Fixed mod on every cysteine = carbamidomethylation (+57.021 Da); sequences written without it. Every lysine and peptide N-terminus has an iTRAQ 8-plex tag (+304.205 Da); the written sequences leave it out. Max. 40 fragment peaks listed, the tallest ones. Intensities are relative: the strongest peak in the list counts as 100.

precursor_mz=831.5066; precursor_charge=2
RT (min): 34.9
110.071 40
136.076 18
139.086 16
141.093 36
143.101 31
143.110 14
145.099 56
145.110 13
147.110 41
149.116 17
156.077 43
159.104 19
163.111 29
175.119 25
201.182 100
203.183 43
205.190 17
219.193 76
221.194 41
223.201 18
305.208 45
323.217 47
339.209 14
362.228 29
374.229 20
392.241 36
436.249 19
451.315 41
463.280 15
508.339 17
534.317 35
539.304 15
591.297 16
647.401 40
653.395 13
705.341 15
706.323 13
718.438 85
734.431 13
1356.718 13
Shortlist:
* SAALALPPEGK: secure
Molecular formula: C61[13C]14H128N18[15N]2O21; Theoretical neutral mass: 1660.9973 Da; Mass error: +0.8 ppm; Cleavages seen: 8 of 10; Specificity: one end was not made by the enzyme
Matched peaks:
451.32 y1
508.34 y2
734.43 y4
392.24 b1
463.28 b2
534.32 b3
647.40 b4
718.44 b5

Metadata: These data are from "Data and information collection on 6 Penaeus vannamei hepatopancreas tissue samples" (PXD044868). Organism(s): Penaeus vannamei. Sample conditions: material: hepatopancreas; treatment: white spot syndrome virus infection; time: 12 h post infection. Cleaved with trypsin. Note that the instrument was Q Exactive HF.